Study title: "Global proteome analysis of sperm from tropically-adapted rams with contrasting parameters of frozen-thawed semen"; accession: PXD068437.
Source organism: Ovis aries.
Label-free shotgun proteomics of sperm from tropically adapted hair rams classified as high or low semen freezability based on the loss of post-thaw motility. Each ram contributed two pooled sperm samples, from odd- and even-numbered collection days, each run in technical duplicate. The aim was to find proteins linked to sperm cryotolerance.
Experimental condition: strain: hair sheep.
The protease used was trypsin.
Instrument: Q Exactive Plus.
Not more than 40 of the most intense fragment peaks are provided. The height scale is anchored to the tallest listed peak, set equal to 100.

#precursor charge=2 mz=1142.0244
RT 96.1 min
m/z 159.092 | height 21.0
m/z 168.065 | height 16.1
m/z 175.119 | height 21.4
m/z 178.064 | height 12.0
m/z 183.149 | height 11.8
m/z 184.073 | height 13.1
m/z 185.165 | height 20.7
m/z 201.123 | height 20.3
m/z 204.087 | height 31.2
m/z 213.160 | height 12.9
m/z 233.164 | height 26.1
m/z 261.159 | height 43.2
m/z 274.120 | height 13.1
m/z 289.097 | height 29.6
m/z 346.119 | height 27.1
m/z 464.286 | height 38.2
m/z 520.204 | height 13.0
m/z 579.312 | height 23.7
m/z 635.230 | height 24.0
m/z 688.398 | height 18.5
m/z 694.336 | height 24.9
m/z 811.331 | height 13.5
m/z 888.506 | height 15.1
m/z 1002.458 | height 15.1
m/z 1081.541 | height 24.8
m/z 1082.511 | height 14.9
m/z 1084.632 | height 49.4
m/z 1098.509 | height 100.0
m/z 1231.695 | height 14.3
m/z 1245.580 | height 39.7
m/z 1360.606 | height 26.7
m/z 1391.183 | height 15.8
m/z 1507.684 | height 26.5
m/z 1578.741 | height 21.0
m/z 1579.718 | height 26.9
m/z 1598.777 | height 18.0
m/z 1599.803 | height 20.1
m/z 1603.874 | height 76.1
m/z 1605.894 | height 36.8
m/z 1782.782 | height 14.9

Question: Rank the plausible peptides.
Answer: VLC(cam)QGFAFDFPGSYDDGFLK - confident

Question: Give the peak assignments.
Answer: 185.165 [a2], 213.160 [b2], 346.119 [int. C(cam)QG], 464.286 [y4], 520.204 [int. PGSYD], 579.312 [y5], 635.230 [int. PGSYDD], 694.336 [y6], 1098.509 [y10], 1245.580 [y11], 1360.606 [y12], 1507.684 [y13], 1782.782 [y16]

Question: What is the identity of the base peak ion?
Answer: m/z 1098.509 represents y10, namely the last 10 residues (PGSYDDGFLK), charge 1+.